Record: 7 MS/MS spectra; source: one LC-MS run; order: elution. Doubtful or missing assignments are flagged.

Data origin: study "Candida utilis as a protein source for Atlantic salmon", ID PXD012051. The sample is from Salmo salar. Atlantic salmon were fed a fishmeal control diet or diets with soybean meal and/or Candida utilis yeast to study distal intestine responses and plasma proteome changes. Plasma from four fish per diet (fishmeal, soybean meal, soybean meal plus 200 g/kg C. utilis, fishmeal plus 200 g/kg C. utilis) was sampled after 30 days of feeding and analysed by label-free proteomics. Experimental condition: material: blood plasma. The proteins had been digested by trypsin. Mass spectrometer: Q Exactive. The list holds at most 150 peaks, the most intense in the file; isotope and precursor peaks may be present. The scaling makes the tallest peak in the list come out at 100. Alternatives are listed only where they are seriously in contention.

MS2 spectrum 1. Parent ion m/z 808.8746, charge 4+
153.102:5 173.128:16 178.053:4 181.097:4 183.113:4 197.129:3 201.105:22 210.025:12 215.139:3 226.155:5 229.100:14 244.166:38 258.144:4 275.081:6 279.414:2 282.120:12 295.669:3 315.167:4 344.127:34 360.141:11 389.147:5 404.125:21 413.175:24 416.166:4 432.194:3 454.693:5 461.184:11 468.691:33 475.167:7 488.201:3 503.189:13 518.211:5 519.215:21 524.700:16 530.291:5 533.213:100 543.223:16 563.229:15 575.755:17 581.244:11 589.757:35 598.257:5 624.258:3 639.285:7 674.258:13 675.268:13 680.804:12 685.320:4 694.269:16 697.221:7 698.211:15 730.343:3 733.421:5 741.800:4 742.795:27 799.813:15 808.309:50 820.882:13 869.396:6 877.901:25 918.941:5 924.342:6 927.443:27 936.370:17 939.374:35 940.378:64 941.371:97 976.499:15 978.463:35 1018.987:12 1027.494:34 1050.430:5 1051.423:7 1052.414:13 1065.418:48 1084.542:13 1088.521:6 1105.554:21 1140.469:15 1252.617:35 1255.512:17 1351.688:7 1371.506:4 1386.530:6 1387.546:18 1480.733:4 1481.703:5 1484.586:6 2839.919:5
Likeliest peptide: GSHSHGMGGQEIVTVNC(cam)EVFENENSKKEK via the M+1 peak
Estimated probability: 99%
Other possibilities: none
Formula: C133H211N41O49S2
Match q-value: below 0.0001
Protein: Fetuin B (fetub, A0A1S3KK24)
Fragment assignments: [(733.421, "y6+"), (976.499, "y8+"), (1105.554, "y9+"), (1252.617, "y10+"), (1351.688, "y11+"), (1480.733, "y12+"), (820.882, "y13++"), (877.901, "y14++"), (927.443, "y15++"), (1027.494, "y17++"), (282.120, "b3+"), (563.229, "b6+"), (694.269, "b7+"), (936.370, "b10+"), (468.691, "b10++"), (1065.418, "b11+"), (533.213, "b11++"), (589.757, "b12++"), (639.285, "b13++"), (258.144, "y2-H2O+"), (1088.521, "y9-NH3+"), (869.396, "y14-NH3++"), (918.941, "y15-NH3++"), (1018.987, "y17-NH3++"), (488.201, "b5-H2O+"), (524.700, "b11-NH3++"), (581.244, "b12-NH3++"), (680.804, "b14-H2O++"), (730.343, "b15-H2O++"), (275.081, "int. NC(cam)"), (315.167, "int. TVN"), (389.147, "int. C(cam)EV"), (404.125, "int. NC(cam)E"), (503.189, "int. VNC(cam)E")]

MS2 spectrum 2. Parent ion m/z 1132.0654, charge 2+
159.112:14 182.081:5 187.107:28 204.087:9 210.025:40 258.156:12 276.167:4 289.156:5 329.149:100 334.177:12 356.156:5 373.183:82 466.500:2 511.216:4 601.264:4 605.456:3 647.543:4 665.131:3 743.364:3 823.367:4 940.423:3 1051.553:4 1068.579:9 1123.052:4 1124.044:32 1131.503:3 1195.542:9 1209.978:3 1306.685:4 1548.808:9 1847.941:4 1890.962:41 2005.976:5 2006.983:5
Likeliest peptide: RTN(deam)GGNNPQPGTPPAPSSPFLR
Estimated probability: 90%
Other possibilities: none
Formula: C97H151N31O32
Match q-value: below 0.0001
Protein: Coagulation factor VIIi (f7i, A0ABM3D8P3)
Fragment assignments: [(1068.579, "y10+"), (1548.808, "y15+"), (1890.962, "y19+"), (2005.976, "y20+"), (258.156, "b2+"), (373.183, "b3+"), (601.264, "b6+"), (940.423, "b9+"), (1195.542, "b12+"), (1051.553, "y10-NH3+"), (1306.685, "y13-NH3+"), (356.156, "b3-NH3+"), (1123.052, "precursor-H2O++"), (2006.983, "y20+ 13C")]

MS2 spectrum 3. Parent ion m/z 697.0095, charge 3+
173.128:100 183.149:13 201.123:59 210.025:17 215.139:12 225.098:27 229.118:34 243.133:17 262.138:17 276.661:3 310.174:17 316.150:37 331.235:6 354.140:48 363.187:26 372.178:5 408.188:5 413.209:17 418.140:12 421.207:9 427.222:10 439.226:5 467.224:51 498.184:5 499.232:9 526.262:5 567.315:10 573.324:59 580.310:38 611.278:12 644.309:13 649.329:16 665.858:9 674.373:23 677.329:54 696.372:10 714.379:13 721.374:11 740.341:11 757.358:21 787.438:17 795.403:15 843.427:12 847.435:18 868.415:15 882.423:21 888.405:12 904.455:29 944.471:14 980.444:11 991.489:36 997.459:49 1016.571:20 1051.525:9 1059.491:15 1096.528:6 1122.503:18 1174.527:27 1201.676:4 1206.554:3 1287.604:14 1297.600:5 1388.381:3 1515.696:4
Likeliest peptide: DGPAERIEEVSGGLGC(cam)EALK via the M+2 peak
Estimated probability: 90%
Other possibilities: none
Formula: C86H143N25O33S
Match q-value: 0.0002
Protein: Fibrinogen alpha chain isoform X1 (fga, A0A1S3SBW9)
Fragment assignments: [(331.235, "y3+"), (677.329, "y6+"), (847.435, "y8+"), (904.455, "y9+"), (991.489, "y10+"), (868.415, "b8+"), (997.459, "b9+"), (499.232, "b9++"), (1096.528, "b10+"), (1297.600, "b13+"), (316.150, "int. EVS"), (372.178, "int. IEE"), (418.140, "int. GC(cam)EA"), (696.372, "int. PAERIE")]

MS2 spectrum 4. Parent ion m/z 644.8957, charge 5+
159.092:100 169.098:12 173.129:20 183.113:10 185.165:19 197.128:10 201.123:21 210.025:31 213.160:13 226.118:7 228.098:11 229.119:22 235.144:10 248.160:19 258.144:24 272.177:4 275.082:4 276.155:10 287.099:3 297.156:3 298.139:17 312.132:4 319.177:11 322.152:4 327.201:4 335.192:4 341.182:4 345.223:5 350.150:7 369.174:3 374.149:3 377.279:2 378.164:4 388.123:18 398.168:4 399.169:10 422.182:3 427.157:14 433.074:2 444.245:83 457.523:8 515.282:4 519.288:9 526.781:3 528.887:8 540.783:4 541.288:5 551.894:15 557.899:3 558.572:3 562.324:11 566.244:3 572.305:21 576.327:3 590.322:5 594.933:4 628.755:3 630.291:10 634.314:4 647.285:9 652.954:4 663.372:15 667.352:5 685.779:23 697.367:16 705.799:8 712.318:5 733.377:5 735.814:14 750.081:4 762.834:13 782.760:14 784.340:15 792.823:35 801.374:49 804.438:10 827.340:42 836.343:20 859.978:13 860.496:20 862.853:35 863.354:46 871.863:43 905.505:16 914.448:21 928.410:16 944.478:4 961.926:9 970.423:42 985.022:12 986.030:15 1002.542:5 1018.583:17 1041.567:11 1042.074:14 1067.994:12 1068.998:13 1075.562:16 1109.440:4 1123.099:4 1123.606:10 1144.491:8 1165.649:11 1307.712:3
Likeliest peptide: SSHDSGTHYHFNVDSAITYWLDNGAPAEK via the M+1 peak
Estimated probability: 99%
Other possibilities: none
Formula: C142H199N39O48
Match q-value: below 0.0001
Protein: chitinase (chia.1, A0A1S3P6P2)
Fragment assignments: [(276.155, "y2+"), (444.245, "y4+"), (515.282, "y5+"), (258.144, "y5++"), (572.305, "y6+"), (801.374, "y8+"), (914.448, "y9+"), (312.132, "b3+"), (427.157, "b4+"), (1109.440, "b10+"), (628.755, "b11++"), (685.779, "b12++"), (457.523, "b12+++"), (792.823, "b14++"), (528.887, "b14+++"), (836.343, "b15++"), (557.899, "b15+++"), (871.863, "b16++"), (928.410, "b17++"), (652.954, "b18+++"), (784.340, "y8-NH3+"), (827.340, "b15-H2O++"), (862.853, "b16-H2O++"), (863.354, "b16-NH3++"), (970.423, "b18-NH3++"), (1144.491, "b20-H2O++"), (169.098, "int. AP"), (201.123, "int. LD-CO"), (226.118, "int. GAP"), (229.119, "int. LD"), (287.099, "int. DNG"), (297.156, "int. GAPA"), (298.139, "int. PAE"), (322.152, "int. YW-CO"), (350.150, "int. YW"), (369.174, "int. APAE"), (159.092, "immonium W")]

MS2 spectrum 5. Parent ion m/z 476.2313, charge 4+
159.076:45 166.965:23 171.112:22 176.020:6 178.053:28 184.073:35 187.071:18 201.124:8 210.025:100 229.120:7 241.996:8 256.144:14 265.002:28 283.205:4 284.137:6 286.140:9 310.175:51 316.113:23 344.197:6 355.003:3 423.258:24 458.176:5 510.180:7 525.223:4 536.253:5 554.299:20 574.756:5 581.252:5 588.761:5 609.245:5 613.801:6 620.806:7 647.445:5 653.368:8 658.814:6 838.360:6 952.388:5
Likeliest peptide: GIDAEVASAPWQVMLYK + an aluminium ion in place of three protons (+23.958 Da) (site open)
Estimated probability: 90%
Other possibilities: none
Fragment assignments: [(310.175, "y2+"), (423.258, "y3+"), (554.299, "y4+"), (653.368, "y5+"), (171.112, "b2+"), (286.140, "b3+"), (510.180, "b5+"), (609.245, "b6+"), (581.252, "a6+"), (344.197, "int. VML")]

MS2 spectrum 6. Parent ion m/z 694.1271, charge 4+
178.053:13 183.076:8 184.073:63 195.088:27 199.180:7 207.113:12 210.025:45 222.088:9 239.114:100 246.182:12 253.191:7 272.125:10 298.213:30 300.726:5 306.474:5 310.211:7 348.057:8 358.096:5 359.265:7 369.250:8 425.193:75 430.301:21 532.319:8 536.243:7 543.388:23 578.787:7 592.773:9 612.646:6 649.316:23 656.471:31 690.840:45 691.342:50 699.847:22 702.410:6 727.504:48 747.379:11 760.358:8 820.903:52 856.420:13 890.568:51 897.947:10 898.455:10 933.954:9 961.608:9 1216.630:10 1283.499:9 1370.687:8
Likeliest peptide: THWPVSEN(-nh3)HLLTLEATAYALLALVK
Estimated probability: 65%
Other possibilities: none
Fragment assignments: [(246.182, "y2+"), (359.265, "y3+"), (430.301, "y4+"), (543.388, "y5+"), (656.471, "y6+"), (727.504, "y7+"), (890.568, "y8+"), (961.608, "y9+"), (239.114, "b2+"), (425.193, "b3+"), (536.243, "b9++"), (592.773, "b10++"), (649.316, "b11++"), (699.847, "b12++"), (820.903, "b14++"), (856.420, "b15++"), (690.840, "b12-H2O++"), (691.342, "b12-NH3++"), (747.379, "b13-H2O++"), (897.947, "b16-H2O++"), (933.954, "b17-NH3++"), (298.213, "int. ALL"), (369.250, "int. ALLA"), (898.455, "b16-H2O++ 13C")]

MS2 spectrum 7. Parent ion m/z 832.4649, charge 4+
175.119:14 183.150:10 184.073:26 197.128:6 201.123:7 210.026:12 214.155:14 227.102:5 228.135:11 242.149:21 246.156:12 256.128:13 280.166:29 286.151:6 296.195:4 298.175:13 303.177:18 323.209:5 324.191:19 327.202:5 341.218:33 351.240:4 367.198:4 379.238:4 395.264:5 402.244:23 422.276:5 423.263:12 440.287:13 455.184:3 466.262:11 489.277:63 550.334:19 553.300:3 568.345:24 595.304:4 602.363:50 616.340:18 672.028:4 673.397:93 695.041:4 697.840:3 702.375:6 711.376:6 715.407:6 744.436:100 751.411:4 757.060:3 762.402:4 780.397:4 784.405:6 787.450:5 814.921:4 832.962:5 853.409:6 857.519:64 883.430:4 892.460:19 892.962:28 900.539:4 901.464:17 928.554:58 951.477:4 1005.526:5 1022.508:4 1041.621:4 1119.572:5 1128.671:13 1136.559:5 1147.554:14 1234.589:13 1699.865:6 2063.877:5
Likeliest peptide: QLVVQPDNQGKNVFFSPLSVSLALAALSVGAR via the M+1 peak
Estimated probability: 98%
Other possibilities: none
Formula: C150H245N41O44
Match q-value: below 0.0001
Protein: Thyroxine-binding globulin (LOC106580072, A0A1S3NL72)
Fragment assignments: [(175.119, "y1+"), (246.156, "y2+"), (303.177, "y3+"), (402.244, "y4+"), (489.277, "y5+"), (602.363, "y6+"), (673.397, "y7+"), (744.436, "y8+"), (857.519, "y9+"), (928.554, "y10+"), (1128.671, "y12+"), (242.149, "b2+"), (341.218, "b3+"), (440.287, "b4+"), (568.345, "b5+"), (901.464, "b16++"), (286.151, "y3-NH3+"), (323.209, "b3-H2O+"), (324.191, "b3-NH3+"), (422.276, "b4-H2O+"), (423.263, "b4-NH3+"), (550.334, "b5-H2O+"), (892.460, "b16-H2O++"), (214.155, "a2+"), (201.123, "int. LS"), (228.135, "int. VQ"), (280.166, "int. SPL-H2O"), (298.175, "int. SPL"), (327.202, "int. VVQ"), (455.184, "int. QPDN"), (892.962, "b16-H2O++ 13C")]